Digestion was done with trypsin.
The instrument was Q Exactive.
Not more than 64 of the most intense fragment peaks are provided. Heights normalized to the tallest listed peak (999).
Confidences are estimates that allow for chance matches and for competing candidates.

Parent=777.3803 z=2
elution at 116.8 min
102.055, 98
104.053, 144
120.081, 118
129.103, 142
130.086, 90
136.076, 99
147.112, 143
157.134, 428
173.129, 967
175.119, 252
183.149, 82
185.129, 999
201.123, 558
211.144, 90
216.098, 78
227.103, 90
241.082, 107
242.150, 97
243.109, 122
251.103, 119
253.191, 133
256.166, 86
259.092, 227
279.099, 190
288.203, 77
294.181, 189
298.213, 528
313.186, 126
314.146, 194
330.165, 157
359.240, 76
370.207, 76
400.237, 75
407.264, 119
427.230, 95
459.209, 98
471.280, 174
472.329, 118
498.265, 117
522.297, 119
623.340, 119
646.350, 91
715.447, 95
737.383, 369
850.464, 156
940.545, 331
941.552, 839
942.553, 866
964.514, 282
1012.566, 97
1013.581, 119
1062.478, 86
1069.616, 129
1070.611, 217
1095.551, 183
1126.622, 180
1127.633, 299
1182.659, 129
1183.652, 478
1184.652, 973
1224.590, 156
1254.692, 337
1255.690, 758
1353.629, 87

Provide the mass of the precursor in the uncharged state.
Result 1552.746 Da; calc: (m/z − 1.00728) × 2.

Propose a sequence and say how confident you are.
SLEEMNINTDIFK (99%)

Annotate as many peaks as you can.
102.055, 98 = immonium E
104.053, 144 = immonium M
120.081, 118 = immonium F
129.103, 142 = y1-18
130.086, 90 = y1-17
136.076, 99 = ?
147.112, 143 = y1
157.134, 428 = ?
173.129, 967 = a2
175.119, 252 = ?
183.149, 82 = ?
185.129, 999 = ?
201.123, 558 = b2
211.144, 90 = ?
216.098, 78 = ?
227.103, 90 = ?
241.082, 107 = ?
242.150, 97 = ?
243.109, 122 = ?
251.103, 119 = ?
253.191, 133 = ?
256.166, 86 = ?
259.092, 227 = ?
279.099, 190 = ?
288.203, 77 = ?
294.181, 189 = y2
298.213, 528 = ?
313.186, 126 = ?
314.146, 194 = ?
330.165, 157 = b3
359.240, 76 = ?
370.207, 76 = ?
400.237, 75 = ?
407.264, 119 = y3
427.230, 95 = ?
459.209, 98 = b4
471.280, 174 = ?
472.329, 118 = ?
498.265, 117 = ?
522.297, 119 = y4
623.340, 119 = y5
646.350, 91 = ?
715.447, 95 = ?
737.383, 369 = y6
850.464, 156 = y7
940.545, 331 = ?
941.552, 839 = ?
942.553, 866 = ?
964.514, 282 = y8
1012.566, 97 = ?
1013.581, 119 = ?
1062.478, 86 = ?
1069.616, 129 = ?
1070.611, 217 = ?
1095.551, 183 = y9
1126.622, 180 = ?
1127.633, 299 = ?
1182.659, 129 = ?
1183.652, 478 = ?
1184.652, 973 = ?
1224.590, 156 = y10
1254.692, 337 = ?
1255.690, 758 = ?
1353.629, 87 = y11

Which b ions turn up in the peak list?
b2, b3 and b4.

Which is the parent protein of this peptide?
Isoform 4 of Inhibitor of nuclear factor kappa-B kinase-interacting protein (IKBIP, Q70UQ0-4), residues 162 to 174.